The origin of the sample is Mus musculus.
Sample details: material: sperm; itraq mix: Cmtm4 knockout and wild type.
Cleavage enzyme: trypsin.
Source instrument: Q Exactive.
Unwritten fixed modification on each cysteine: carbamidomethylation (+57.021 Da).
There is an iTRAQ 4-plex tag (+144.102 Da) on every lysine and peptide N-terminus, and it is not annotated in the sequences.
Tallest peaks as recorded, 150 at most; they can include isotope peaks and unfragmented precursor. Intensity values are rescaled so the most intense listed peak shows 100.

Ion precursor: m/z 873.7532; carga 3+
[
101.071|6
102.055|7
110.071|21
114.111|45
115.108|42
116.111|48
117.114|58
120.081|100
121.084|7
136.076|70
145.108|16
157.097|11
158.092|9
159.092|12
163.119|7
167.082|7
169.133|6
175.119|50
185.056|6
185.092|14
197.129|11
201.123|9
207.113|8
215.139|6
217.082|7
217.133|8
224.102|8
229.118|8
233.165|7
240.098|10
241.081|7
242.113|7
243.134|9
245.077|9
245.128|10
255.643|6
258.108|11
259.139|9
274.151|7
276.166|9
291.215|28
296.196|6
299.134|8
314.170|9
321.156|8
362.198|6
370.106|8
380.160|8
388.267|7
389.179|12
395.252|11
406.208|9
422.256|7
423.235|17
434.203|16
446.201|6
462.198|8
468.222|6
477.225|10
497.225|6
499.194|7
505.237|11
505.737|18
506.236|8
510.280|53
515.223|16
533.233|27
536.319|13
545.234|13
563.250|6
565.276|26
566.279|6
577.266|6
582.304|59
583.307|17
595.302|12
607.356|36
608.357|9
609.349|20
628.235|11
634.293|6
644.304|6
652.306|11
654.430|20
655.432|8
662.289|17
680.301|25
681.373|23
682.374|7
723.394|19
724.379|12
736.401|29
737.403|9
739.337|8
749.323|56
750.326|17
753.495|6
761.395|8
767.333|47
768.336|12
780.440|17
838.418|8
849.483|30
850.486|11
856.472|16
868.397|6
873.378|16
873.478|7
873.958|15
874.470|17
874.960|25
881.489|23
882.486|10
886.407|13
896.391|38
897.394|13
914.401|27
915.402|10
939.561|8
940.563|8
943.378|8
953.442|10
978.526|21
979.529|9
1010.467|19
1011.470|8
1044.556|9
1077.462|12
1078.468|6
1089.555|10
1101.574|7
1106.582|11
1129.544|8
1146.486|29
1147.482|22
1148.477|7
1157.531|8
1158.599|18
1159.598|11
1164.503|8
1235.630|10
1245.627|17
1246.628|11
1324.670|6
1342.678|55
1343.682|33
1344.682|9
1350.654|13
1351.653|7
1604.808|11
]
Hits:
1) EDGSFSFYSLPSGGYTVVPFYR (confident)
Mods: only the fixed ones
Theoretical neutral mass: 2618.2451 Da
Share of listed intensity explained: 60%
Cleavages seen: 19 of 21
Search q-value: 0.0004
Protein match: BOS complex subunit NOMO1 (Nomo1, Q6GQT9)
Position in protein: 267-288
Protein's organism: Mus musculus
Precursor neutral mass: 2618.238 Da
Assignments: 175.119 y1 | 582.304 y4 | 681.373 y5 | 780.440 y6 | 881.489 y7 | 1044.556 y8 | 1101.574 y9 | 1158.599 y10 | 1245.627 y11 | 1342.678 y12 | 274.151 b1 | 389.179 b2 | 446.201 b3 | 533.233 b4 | 680.301 b5 | 767.333 b6 | 914.401 b7 | 1077.462 b8 | 1164.503 b9 | 158.092 y1-NH3 | 321.156 y2-NH3 | 468.222 y3-NH3 | 565.276 y4-NH3 | 1324.670 y12-H2O | 515.223 b4-H2O | 662.289 b5-H2O | 749.323 b6-H2O | 896.391 b7-H2O | 1146.486 b9-H2O | 505.237 a4 | 652.306 a5 | 739.337 a6 | 886.407 a7 | 157.097 internal PS-CO | 167.082 internal PS-H2O | 169.133 internal VP-CO | 185.092 internal PS | 197.129 internal VP | 201.123 internal SL | 217.133 internal PF-CO | 224.102 internal PSG-H2O | 242.113 internal PSG | 245.128 internal PF | 296.196 internal VVP | 299.134 internal PSGG | 462.198 internal PSGGY | 563.250 internal PSGGYT | 102.055 imm. E | 120.081 imm. F | 136.076 imm. Y | 145.108 whole tag | 114.111 reporter ion | 115.108 reporter ion | 116.111 reporter ion | 117.114 reporter ion | 121.084 imm. F isotope | 566.279 y4-NH3 isotope | 583.307 y4 isotope | 682.374 y5 isotope | 750.326 b6-H2O isotope | 768.336 b6 isotope | 882.486 y7 isotope | 897.394 b7-H2O isotope | 915.402 b7 isotope | 1078.468 b8 isotope | 1147.482 b9-H2O isotope | 1148.477 b9-H2O 2nd isotope | 1159.598 y10 isotope | 1246.628 y11 isotope | 1343.682 y12 isotope | 1344.682 y12 2nd isotope